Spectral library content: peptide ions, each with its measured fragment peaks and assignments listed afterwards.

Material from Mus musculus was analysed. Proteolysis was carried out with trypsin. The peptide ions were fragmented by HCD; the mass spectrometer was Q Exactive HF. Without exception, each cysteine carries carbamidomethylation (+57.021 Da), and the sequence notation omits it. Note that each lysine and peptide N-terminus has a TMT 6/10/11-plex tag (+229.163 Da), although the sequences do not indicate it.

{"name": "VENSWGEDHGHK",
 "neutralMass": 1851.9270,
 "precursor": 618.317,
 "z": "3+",
 "mz": [134.993,136.076,156.077,159.092,167.093,173.150,175.119,186.153,188.160,195.088,213.214,213.220,225.099,230.171,230.177,248.181,248.187,253.093,285.682,301.244,301.420,301.430,314.136,329.239,354.211,376.276,382.167,430.287,458.282,513.335,554.350,570.357,572.325,631.363,659.357,707.415,817.442,902.455,1031.499,1146.526],
 "intensity": [3,4,3,34,8,3,8,4,3,26,27,17,8,100,9,59,4,11,6,15,3,12,3,14,10,58,14,4,15,32,8,46,21,12,25,9,14,8,7,18],
 "ion": ["","","","imm W","internal HG-28","","","","","internal HG","","","internal DH-28","tag ion","","","","internal DH","y3^2","a1","","","","b1","y4^2","y1","","a2","b2","y2","","y3","b3","a4","b4","y4","","b6","b7","b8"]}
Conf.: 0.99